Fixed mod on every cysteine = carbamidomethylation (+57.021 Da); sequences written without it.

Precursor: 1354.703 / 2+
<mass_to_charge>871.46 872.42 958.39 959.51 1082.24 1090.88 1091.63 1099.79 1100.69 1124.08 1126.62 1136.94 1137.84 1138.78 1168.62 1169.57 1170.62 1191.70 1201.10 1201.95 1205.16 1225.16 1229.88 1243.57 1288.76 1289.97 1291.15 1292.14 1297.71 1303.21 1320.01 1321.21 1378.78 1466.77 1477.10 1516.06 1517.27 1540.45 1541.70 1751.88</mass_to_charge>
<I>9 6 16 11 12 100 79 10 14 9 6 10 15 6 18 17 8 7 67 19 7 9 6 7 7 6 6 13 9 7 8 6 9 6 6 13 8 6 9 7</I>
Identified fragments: 1090.88 (y22++), 1168.62 (y12), 958.39 (y10), 959.51 (y10 isotope), 1297.71 (y27++), 871.46 (y9), 1378.78 (y14), 1243.57 (b13), 1288.76 (y27-H2O++), 872.42 (y9 isotope)
Leading candidate: NTNAGAPPGTAYQSPLPLSPGSLSALAR
Conf.: high
PTMs: none
Molecular formula: C118H190N34O39
Monoisotopic mass: 2707.3929 Da
Intensity explained: 32%
Protein: 2-oxoglutarate dehydrogenase complex component E1 (OGDH, F6WSE2)
Position in protein: 82-109
Taxon: Equus caballus
Measured neutral mass: 2707.391 Da

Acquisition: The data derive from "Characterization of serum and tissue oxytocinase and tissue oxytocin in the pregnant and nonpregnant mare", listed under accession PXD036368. Species of origin: Equus caballus. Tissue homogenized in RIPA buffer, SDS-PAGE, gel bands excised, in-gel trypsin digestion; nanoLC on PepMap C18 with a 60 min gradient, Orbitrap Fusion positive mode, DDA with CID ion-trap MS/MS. enzyme=trypsin. Data acquired on Orbitrap Fusion. Fragments were measured at unit resolution, so match them within 0.5 m/z.